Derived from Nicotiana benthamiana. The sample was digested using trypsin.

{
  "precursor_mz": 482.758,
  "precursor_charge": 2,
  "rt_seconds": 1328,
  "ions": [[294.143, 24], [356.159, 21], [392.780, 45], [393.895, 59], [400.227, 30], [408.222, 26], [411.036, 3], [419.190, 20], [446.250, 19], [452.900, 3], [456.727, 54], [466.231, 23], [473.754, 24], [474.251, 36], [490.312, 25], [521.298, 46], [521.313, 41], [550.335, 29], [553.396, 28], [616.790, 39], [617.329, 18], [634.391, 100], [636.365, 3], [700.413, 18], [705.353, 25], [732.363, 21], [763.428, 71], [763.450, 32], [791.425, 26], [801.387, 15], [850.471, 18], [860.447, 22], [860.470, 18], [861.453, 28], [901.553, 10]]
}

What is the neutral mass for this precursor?
963.501 Da, which is the difference m/z − 1.00728 multiplied by 2.

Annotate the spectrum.
y3 +NFK (408.222) | y4 +L (521.313) | y5 +I (634.391) | y6 +E (763.428) | y7 +S (850.471) | b7-NH3 (801.387) | parent-H2O 2+ (473.754) | parent-NH3 2+ (474.251)

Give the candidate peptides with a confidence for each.
NSEILNFK, probability 99%

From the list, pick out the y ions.
y3, y4, y5, y6 and y7.

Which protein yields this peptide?
Protease Do-like 9 (LOC104240973, A0A1U7XTB3, Nicotiana sylvestris), residues 410 to 417; number of other genes with the same peptide: 2.